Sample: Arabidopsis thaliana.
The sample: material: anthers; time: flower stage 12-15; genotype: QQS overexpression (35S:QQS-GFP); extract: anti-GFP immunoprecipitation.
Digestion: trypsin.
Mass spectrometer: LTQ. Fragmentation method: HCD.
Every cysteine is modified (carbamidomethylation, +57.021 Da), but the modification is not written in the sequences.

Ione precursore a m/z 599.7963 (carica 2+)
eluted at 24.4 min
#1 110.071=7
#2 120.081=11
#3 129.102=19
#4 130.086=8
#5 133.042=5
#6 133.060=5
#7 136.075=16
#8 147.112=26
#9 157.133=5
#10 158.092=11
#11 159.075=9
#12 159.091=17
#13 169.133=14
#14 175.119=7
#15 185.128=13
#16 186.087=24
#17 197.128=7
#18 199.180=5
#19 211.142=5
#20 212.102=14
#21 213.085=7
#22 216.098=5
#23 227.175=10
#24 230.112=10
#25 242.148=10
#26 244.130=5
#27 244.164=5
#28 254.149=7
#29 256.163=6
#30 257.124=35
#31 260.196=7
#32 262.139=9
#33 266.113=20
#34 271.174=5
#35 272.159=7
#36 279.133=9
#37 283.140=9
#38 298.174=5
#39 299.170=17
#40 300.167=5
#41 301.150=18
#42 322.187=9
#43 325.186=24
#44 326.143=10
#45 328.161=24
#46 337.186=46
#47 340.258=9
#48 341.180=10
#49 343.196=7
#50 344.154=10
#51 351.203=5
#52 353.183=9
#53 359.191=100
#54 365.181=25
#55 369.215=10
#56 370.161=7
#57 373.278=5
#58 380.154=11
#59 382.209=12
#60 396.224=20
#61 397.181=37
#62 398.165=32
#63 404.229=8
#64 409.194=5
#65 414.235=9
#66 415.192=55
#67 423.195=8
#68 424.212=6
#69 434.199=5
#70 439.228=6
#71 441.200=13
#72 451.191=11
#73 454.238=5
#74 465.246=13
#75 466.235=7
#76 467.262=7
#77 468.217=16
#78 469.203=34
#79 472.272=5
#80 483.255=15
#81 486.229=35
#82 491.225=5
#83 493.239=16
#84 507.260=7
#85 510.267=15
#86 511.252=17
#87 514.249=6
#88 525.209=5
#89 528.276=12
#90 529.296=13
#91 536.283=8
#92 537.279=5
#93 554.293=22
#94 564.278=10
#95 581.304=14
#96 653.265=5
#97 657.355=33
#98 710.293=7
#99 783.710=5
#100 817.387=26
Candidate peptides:
#1 QGPVCGAGLPDK (prob. 0.99)
Molecular formula: C50H83N15O17S; Theoretical neutral mass: 1197.5812 Da; Explained intensity: 31%; Bonds covered: 9 of 11; Precursor neutral mass: 1197.578 Da
Assigned peaks: {"y1-H2O": 129.102, "y1-NH3": 130.086, "C(cam) immonium": 133.042, "y1": 147.112, "a2": 158.092, "b2": 186.087, "AGL internal": 242.148, "y2-H2O": 244.130, "GPV internal": 254.149, "y2": 262.139, "b3-NH3": 266.113, "b3": 283.140, "GAGL internal": 299.170, "y3-H2O": 341.180, "y3": 359.191, "b4-NH3": 365.181, "b4": 382.209, "y8^2+": 409.194, "y4": 472.272, "y10^2+": 507.260, "b5-NH3": 525.209, "y5": 529.296, "b7-NH3": 653.265, "y7": 657.355, "b8-NH3": 710.293, "y8": 817.387}